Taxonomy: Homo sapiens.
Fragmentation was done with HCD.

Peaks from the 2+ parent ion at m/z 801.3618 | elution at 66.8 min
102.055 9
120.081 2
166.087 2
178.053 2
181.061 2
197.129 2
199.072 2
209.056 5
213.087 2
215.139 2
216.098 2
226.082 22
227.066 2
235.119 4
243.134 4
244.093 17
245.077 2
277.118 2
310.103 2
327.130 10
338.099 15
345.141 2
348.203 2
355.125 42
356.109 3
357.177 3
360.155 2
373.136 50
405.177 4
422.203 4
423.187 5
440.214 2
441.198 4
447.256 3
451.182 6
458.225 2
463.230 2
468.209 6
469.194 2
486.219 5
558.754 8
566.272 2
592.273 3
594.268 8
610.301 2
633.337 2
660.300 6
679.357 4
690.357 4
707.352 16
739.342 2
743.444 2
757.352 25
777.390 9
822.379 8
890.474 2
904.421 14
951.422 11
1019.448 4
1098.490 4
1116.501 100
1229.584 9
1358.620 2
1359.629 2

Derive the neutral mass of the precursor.
1600.709 Da, obtained as 2 × (m/z − 1.00728).

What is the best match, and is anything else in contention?
ENELPDFPHIDEF
Chance of being right: 0.99

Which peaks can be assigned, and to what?
y9+ at 1116.501, b3+ at 373.136, b3-H2O+ at 355.125, y6+ at 757.352, b2-H2O+ at 226.082, b2+ at 244.093, internal PDFPHI at 707.352, y7+ at 904.421, a1+ at 102.055, y10+ at 1229.584, internal PDFPH at 594.268, y9++ at 558.754, y5+ at 660.300, b4-H2O+ at 468.209, b4+ at 486.219, y8+ at 1019.448, internal PH at 235.119, y9-H2O+ at 1098.490, internal EL at 243.134, b3-NH3+ at 356.109, internal PHIDE at 592.273, internal NEL at 357.177, b2-NH3+ at 227.066, a4+ at 458.225, internal DE at 245.077, y6-H2O+ at 739.342, y11+ isotope at 1359.629, internal PHID at 463.230, y1+ at 166.087, internal PHI at 348.203, y11+ at 1358.620, imm. F at 120.081, internal PDF at 360.155, b4-NH3+ at 469.194, a3+ at 345.141, y2-H2O+ at 277.118, internal EL-CO at 215.139, a2+ at 216.098, internal PD at 213.087

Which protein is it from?
Myb/SANT-like DNA-binding domain-containing protein 4 (MSANTD4, Q8NCY6), residues 174 to 186.

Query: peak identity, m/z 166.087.
It is y1+ at m/z 166.087: the last residue (F), charge 1+.

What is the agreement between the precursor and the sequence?
Calc. m/z 801.3596, error +2.8 ppm.